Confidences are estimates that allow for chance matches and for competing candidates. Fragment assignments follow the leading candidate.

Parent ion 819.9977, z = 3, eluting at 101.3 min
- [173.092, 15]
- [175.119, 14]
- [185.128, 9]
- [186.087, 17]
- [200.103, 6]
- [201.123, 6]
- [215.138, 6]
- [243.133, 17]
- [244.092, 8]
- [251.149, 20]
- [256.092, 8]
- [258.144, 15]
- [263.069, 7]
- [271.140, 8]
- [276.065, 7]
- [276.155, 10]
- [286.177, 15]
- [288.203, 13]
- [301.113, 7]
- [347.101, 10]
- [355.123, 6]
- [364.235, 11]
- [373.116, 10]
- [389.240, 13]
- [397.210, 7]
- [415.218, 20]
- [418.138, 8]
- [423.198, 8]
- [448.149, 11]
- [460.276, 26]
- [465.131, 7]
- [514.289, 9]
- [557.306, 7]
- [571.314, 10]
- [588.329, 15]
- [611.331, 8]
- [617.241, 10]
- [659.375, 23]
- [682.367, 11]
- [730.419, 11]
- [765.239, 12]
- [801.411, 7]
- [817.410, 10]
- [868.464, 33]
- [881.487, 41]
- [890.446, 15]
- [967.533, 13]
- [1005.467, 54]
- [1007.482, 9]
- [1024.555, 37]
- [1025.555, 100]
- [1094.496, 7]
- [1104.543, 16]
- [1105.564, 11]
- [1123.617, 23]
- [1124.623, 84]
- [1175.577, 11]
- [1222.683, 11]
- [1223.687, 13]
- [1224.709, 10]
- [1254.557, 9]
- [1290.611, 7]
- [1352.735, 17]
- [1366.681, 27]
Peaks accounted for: 276.155 -> y2 +EK, 389.240 -> y3 +L, 460.276 -> y4 +A, 588.329 -> y5 +Q, 659.375 -> y6 +A, 730.419 -> y7 +A, 890.446 -> y8 +C(cam), 1005.467 -> y9 +D, 1104.543 -> y10 +V, 1175.577 -> y11 +A, 1290.611 -> y12 +D, 186.087 -> b2 +NA, 301.113 -> b3 +D, 448.149 -> b4 +M(ox), 765.239 -> b7 +SDD, 258.144 -> y2-18, 571.314 -> y5-17, 271.140 -> int. AAQ, 347.101 -> int. DC(cam)A, 418.138 -> int. DC(cam)AA, 465.131 -> int. DM(ox)SD
Top candidate: NADM(ox)SDDM(ox)QQDAVDC(cam)AAQALEK, 99%
Modified residues: oxidation on M4, oxidation on M8 and carbamidomethylation on C15
Chemical formula: C94H152N28O43S3
Theoretical neutral mass: 2456.9730 Da
Order not fixed by the main ion series: N1-A2, S5-D7, M8-Q10, E21-K22

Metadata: Taxon: Schistosoma mansoni. Recorded for this sample: material: male head; time: adult, 45 days after mouse infection; sex: male. Digestion of the proteins employed trypsin.